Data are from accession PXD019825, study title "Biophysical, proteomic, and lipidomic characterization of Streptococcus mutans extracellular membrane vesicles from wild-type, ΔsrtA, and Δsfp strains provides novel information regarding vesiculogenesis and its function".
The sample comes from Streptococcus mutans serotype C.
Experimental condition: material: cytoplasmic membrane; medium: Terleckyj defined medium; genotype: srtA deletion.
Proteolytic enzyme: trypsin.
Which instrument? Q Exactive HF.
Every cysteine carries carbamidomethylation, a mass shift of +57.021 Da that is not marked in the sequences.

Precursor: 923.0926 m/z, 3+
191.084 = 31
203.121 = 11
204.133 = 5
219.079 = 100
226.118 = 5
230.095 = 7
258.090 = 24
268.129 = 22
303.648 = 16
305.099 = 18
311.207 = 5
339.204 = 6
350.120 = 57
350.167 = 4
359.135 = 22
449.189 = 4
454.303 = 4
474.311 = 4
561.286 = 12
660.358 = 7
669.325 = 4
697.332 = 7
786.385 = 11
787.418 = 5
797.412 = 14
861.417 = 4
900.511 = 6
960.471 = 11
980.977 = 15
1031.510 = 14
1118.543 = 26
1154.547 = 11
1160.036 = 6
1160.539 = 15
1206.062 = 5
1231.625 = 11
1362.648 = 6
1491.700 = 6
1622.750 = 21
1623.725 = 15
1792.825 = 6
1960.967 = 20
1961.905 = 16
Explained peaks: [(191.084, "a2"), (204.133, "y2"), (219.079, "b2"), (226.118, "internal PAG"), (230.095, "internal PC-CO"), (258.090, "internal PC"), (339.204, "internal PAGI"), (350.120, "b3"), (359.135, "internal PCT"), (449.189, "b4"), (561.286, "y5"), (660.358, "y6"), (797.412, "y7"), (960.471, "y8"), (980.977, "y18²⁺"), (1031.510, "y9"), (1118.543, "y10"), (1160.036, "y21²⁺"), (1160.539, "y21²⁺ isotope"), (1231.625, "y11"), (1362.648, "y12"), (1491.700, "y13"), (1622.750, "y14"), (1792.825, "y16"), (1960.967, "y18")]
Best match: SMMVPCTPAGIMEMLSAYHVDLEGK (prob. 0.99)
PTMs: only the fixed ones | Monoisotopic mass: 2766.2559 Da | Mass error: +0.0 ppm | Bond coverage: 16 of 24 | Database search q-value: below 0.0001 | Protein match: Bifunctional protein FolD (folD, Q8DVC1) | Residues: 135-159 | Neutral mass: 2766.256 Da | Residues the ladder does not order: S1-M2, P5-T7, P8-A9, G10-I11, D21-E23, G24-K25